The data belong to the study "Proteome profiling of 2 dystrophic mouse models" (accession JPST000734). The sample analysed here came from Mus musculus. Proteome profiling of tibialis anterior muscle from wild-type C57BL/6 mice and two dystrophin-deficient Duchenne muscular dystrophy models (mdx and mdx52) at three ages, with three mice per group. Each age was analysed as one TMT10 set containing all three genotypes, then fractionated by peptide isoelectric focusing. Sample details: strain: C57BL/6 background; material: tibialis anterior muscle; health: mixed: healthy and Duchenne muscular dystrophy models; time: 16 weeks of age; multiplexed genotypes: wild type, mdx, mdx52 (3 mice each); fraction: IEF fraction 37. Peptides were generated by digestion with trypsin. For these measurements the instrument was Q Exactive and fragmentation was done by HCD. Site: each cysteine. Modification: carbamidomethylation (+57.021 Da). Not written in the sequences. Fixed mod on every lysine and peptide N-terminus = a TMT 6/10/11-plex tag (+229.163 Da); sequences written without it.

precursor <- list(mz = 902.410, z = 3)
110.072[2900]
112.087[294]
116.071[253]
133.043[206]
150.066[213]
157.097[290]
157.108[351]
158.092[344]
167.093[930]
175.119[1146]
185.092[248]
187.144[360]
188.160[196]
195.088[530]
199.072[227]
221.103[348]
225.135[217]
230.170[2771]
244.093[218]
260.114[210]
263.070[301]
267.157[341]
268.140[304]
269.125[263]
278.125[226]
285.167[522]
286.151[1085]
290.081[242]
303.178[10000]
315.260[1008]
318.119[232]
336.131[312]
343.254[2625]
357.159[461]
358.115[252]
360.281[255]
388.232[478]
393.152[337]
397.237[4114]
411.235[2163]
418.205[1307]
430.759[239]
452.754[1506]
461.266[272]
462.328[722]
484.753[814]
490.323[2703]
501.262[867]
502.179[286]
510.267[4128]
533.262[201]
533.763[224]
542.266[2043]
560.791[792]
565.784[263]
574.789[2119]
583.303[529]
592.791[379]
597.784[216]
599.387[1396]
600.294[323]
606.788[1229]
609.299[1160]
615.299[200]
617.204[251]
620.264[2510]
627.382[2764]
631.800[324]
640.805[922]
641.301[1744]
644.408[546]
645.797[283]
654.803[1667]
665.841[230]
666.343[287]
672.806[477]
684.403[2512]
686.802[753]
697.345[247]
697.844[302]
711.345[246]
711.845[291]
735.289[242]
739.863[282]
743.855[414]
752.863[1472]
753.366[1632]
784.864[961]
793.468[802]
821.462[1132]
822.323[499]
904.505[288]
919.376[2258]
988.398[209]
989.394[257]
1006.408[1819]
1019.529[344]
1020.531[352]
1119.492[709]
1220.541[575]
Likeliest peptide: LFHGHM[+15.9949]DECLTISPSDSDDQR
P(correct): 0.99
Modified residues: oxidation on M6; Calculated mass: 2704.2060 Da; Matched intensity: 63%; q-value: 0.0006; Source protein: Ryanodine receptor 1 (Ryr1, E9PZQ0)
Labelled peaks: 110.07 (Imm-H), 112.09 (Imm-R-NH3), 133.04 (Imm-C(cam)), 157.10 (int(SP-CO)), 157.11 (y1-H2O), 158.09 (y1-NH3), 167.09 (int(HG-CO)), 175.12 (y1), 185.09 (int(SP)), 195.09 (int(HG)), 230.17 (whole tag), 244.09 (int(DQ)), 263.07 (int(M[+15.9949]D)), 285.17 (y2-H2O), 286.15 (y2-NH3), 290.08 (int(EC)), 303.18 (y2), 315.26 (a1), 343.25 (b1), 411.24 (b5++), 418.21 (y3), 462.33 (a2), 484.75 (b6++), 490.32 (b2), 502.18 (int(PSDSD)), 533.26 (b7-H2O++), 533.76 (b7-H2O++ isotope), 542.27 (b7++), 597.78 (b8-H2O++), 599.39 (a3), 606.79 (b8++), 617.20 (int(PSDSDD)), 620.26 (y5), 627.38 (b3), 684.40 (b4), 686.80 (b9++), 735.29 (y6), 784.86 (b11-H2O++), 793.47 (a5), 821.46 (b5), 822.32 (y7), 904.51 (b6-CH4SO), 919.38 (y8), 988.40 (y9-H2O), 989.39 (y9-H2O isotope), 1006.41 (y9), 1019.53 (b7-CH4SO), 1020.53 (b7-CH4SO isotope), 1119.49 (y10), 1220.54 (y11)